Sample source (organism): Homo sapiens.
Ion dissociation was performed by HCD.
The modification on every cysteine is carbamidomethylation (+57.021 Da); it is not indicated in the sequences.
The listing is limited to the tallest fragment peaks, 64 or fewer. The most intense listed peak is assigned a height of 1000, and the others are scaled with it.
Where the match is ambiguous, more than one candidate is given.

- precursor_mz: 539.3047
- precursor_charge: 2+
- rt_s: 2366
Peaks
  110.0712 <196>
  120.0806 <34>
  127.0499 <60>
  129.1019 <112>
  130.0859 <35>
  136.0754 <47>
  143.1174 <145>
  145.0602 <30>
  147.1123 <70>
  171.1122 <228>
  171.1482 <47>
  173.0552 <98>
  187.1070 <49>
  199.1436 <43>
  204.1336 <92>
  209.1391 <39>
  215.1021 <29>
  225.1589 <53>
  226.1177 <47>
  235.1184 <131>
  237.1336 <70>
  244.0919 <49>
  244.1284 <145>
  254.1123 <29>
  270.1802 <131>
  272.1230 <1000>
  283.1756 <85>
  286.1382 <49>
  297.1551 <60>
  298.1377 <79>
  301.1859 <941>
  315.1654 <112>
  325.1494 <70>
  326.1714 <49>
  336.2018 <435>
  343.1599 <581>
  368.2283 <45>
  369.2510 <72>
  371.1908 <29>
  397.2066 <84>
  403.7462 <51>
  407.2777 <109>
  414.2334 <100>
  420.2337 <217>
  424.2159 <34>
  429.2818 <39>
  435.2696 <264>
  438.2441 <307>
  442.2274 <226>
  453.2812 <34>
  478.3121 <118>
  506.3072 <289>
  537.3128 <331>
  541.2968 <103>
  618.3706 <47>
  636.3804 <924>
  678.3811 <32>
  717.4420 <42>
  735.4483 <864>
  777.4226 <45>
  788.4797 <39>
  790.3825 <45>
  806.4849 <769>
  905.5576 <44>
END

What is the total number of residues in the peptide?
11 residues long.

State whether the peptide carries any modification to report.
No, none.

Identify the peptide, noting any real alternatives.
GDVAVVVHPGK [very high, 99%]

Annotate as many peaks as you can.
b3 272.1230 | y3 301.1859 | y6 636.3804 | y7 735.4483 | y8 806.4849 | b4 343.1599 | VVH internal 336.2018 | y5 537.3128 | y4 438.2441 | VVVH internal 435.2696 | VA internal 171.1122 | b5 442.2274 | y4-H2O 420.2337 | imm(H) 110.0712 | VA-CO internal 143.1174 | a3 244.1284 | HP internal 235.1184 | VAV internal 270.1802 | a4 315.1654 | y1-H2O 129.1019 | b6 541.2968 | a5 414.2334 | b2 173.0552 | y2 204.1336 | y3-H2O 283.1756 | VAVV internal 369.2510 | VH internal 237.1336 | y1 147.1123 | b4-H2O 325.1494 | y8++ 403.7462 | y2-NH3 187.1070 | DVA internal 286.1382 | VV-CO internal 171.1482 | b8 777.4226 | y7++ 368.2283 | y9 905.5576 | VV internal 199.1436 | VH-CO internal 209.1391 | y1-NH3 130.0859 | y9++ 453.2812 | b5-H2O 424.2159 | a2 145.0602 | b3-H2O 254.1123 | DV internal 215.1021

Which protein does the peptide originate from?
Dihydropyrimidinase-related protein 5 (DPYSL5, Q9BPU6), residues 494 to 504.